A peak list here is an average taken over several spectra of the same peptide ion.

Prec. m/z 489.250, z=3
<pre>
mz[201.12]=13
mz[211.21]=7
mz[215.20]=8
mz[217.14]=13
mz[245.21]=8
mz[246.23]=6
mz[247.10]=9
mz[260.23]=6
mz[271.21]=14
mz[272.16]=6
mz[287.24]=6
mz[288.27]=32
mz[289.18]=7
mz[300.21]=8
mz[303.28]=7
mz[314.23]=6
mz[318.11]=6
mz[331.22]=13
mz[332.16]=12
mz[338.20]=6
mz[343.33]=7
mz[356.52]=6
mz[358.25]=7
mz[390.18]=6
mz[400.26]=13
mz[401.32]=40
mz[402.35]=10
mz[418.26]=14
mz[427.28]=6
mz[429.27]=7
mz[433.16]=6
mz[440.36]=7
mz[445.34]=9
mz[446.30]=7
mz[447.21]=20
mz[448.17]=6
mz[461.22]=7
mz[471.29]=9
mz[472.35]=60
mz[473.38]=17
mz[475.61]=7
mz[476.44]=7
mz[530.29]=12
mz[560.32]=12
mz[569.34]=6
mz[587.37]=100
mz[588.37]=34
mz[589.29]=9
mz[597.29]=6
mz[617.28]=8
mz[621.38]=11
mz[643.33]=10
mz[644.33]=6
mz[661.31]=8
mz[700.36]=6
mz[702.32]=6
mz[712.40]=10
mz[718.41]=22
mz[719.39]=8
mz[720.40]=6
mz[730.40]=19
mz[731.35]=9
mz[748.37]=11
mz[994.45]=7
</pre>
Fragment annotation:
y2: 288.27
y3: 401.32
y3++: 201.12
y4: 472.35
y5: 587.37
y6: 718.41
b2: 211.21
b3: 358.25
b4: 445.34
b5: 560.32
b6: 661.31
b6++: 331.22
b7: 748.37
b8++: 440.36
b9: 994.45
y2-NH3: 271.21
y5-H2O: 569.34
y6-H2O: 700.36
b4-H2O: 427.28
b6-H2O: 643.33
b7-H2O: 730.40
y3 iso1: 402.35
y4 iso1: 473.38
y5 iso1: 588.37
y6 iso1: 719.39
b7-H2O iso1: 731.35
Putative IDs:
* LPFSDTSMDAIIR (99%)
Modifications: none
Theoretical neutral mass: 1464.7283 Da
Bond coverage: 10 of 12
Source protein: 23S rRNA (guanine(745)-N(1))-methyltransferase (rlmA, P36999)
Residues: 142-154
Protein's organism: Escherichia coli
Residues whose order the peaks leave open: L1-P2, I12-R13

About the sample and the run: Taxonomy: Escherichia coli. The method of fragmentation was HCD. Fragments were measured at unit resolution, so match them within 0.5 m/z.